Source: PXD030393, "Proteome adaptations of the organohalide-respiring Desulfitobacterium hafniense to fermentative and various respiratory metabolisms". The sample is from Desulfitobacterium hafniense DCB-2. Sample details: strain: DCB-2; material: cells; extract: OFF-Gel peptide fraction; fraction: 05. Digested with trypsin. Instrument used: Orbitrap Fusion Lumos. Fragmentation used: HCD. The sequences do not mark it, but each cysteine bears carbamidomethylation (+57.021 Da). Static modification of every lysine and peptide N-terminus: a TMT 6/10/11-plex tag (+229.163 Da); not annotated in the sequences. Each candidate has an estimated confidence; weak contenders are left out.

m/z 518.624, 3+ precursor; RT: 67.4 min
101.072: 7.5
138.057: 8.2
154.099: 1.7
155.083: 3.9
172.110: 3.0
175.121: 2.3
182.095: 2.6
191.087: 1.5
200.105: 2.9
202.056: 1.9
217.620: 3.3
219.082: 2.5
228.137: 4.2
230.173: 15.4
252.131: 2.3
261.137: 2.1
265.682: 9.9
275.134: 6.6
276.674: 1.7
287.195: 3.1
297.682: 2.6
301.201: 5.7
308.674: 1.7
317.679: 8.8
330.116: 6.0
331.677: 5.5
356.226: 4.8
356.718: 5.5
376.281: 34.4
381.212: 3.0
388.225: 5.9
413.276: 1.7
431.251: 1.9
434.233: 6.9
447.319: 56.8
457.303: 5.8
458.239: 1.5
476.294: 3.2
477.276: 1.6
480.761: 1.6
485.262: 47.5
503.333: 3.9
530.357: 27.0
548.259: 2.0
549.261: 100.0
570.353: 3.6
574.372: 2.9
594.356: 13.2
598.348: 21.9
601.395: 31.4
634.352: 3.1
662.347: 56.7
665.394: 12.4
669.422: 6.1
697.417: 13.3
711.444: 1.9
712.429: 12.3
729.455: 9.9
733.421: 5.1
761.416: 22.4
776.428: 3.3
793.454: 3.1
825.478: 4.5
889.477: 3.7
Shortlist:
#1 GM(+15.99)DLVQAM(+15.99)AK, 0.99
PTMs: oxidation on M2 and oxidation on M8; Molecular formula: C60[13C]8H118N14[15N]2O20S2; Calculated monoisotopic mass: 1552.8359 Da; Share of listed intensity explained: 80%; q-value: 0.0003; Taxon: Desulfitobacterium hafniense; Measured neutral mass: 1552.850 Da; Order not shown by the fragments: none
Fragment matches:
mz,ion
376.281,y1
447.319,y2
594.356,y3
297.682,y3++
665.394,y4
793.454,y5
287.195,b1
434.233,b2
549.261,b3
662.347,b4
761.416,b5
889.477,b6
530.357,y3-CH4SO
265.682,y3-CH4SO++
601.395,y4-CH4SO
729.455,y5-CH4SO
776.428,y5-NH3
485.262,b3-CH4SO
598.348,b4-CH4SO
697.417,b5-CH4SO
825.478,b6-CH4SO
634.352,a4
733.421,a5
172.110,internal-QA-CO
191.087,internal-AM(+15.99)-CO
200.105,internal-QA
219.082,internal-AM(+15.99)
228.137,internal-VQ
101.072,immonium Q
230.173,whole tag